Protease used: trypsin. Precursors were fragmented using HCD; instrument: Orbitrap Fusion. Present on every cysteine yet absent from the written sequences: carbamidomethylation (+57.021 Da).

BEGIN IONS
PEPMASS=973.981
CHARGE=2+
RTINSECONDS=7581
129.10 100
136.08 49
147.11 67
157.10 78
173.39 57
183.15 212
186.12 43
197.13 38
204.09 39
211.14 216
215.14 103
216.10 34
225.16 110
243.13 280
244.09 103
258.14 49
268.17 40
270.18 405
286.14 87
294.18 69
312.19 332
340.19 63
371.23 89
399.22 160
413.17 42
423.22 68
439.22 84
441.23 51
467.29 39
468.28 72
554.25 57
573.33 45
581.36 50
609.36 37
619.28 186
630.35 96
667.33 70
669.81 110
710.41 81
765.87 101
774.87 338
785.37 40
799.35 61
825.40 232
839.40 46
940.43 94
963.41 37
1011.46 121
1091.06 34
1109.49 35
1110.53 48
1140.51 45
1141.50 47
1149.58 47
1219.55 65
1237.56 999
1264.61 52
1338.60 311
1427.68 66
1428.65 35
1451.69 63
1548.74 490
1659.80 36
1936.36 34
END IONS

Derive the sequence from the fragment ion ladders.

The precursor appears at m/z 973.981 with charge 2+; its neutral mass is 1945.947 Da.

y series (read from the C-terminus; start 19.018, water plus a proton):
y1 147.11: +128.09 = K
y3 439.22: +292.11 = a gap that fits E + Y (order open)
y4 554.25: +115.03 = D
y5 667.33: +113.08 = L/I
y7 825.40: +158.07 = a gap that fits A + S, or G + T (order open)
y8 940.43: +115.03 = D
y9 1011.46: +71.03 = A
y10 1140.51: +129.05 = E
y11 1237.56: +97.05 = P
y12 1338.60: +101.04 = T
y13 1451.69: +113.09 = L/I
y14 1548.74: +97.05 = P
End of the y ladder to MH+: 398.21 = a gap (residues unknown)

We read the b series from the N-terminus, starting from a proton (1.007):
b? 157.10: +156.09 = a gap that fits R, or G + V (order open)
b? 270.18: +113.08 = L/I
b? 399.22: +129.04 = E
b? 609.36: +210.14 = a gap that fits L/I + P (order open)
b? 710.41: +101.05 = T

That gives <gap 156.09>LEPLTPEAD<gap 158.07>LD<gap 292.11>K; these steps do not settle the rest. I and L are not distinguished.

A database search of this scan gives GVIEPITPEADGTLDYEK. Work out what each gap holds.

GV weighs 156.090, for the gap of 156.09.
GT weighs 158.069, for the gap of 158.07.
YE weighs 292.106, for the gap of 292.11.
Whole peptide: calculated 1945.952 Da, measured 1945.947.

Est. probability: 99%
Annotation: y1 147.11 | y3 439.22 | y4 554.25 | y5 667.33 | y7 825.40 | y8 940.43 | y9 1011.46 | y10 1140.51 | y11 1237.56 | y11²⁺ 619.28 | y12 1338.60 | y12²⁺ 669.81 | y13 1451.69 | y14 1548.74 | y14²⁺ 774.87 | y15²⁺ 839.40 | b2 157.10 | b3 270.18 | b4 399.22 | b6 609.36 | b7 710.41 | y2-H2O 258.14 | y11-H2O 1219.55 | y14-H2O²⁺ 765.87 | a2 129.10 | a4 371.23 | a6 581.36 | internal PI-CO 183.15 | internal IT-H2O 197.13 | internal PI 211.14 | internal IT 215.14 | internal IE 243.13 | internal ADG 244.09 | internal PIT-H2O 294.18 | internal PIT 312.19 | internal IEP 340.19 | internal PEAD 413.17 | internal EPIT 441.23 | imm. Y 136.08